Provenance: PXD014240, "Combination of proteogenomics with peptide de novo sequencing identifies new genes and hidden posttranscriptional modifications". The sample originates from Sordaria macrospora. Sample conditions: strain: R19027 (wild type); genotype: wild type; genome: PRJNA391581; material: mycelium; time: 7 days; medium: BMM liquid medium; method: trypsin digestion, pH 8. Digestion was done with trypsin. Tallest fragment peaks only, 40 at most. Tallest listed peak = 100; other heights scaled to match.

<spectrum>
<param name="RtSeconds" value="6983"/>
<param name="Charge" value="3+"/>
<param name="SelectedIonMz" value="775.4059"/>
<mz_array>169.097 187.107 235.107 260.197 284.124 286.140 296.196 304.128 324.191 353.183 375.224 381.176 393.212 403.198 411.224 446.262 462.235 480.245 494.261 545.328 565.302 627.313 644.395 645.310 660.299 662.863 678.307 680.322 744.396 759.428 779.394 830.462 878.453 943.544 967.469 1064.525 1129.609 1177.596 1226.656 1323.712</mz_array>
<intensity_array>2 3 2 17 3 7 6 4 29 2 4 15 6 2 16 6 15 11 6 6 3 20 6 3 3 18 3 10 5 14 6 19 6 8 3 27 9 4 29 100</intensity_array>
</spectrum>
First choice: (pyro)-EIVSSFVEGAPPGELADVVADIK [0.75]
Annotation: y13 at 1323.712, b3 at 324.191, y12 at 1226.656, b6-H2O at 627.313, y8 at 830.462, y2 at 260.197, b4 at 411.224, PPGE internal at 381.176, y7 at 759.428, b5-H2O at 480.245, y11 at 1129.609, y9 at 943.544, VEG internal at 286.140, b4-H2O at 393.212, y5 at 545.328, y4 at 446.262, a3 at 296.196, y6 at 644.395, PPGEL internal at 494.261, b7 at 744.396, b12-H2O at 1177.596, y3 at 375.224, PGE internal at 284.124, VS internal at 187.107, y11++ at 565.302, SF internal at 235.107, AP internal at 169.097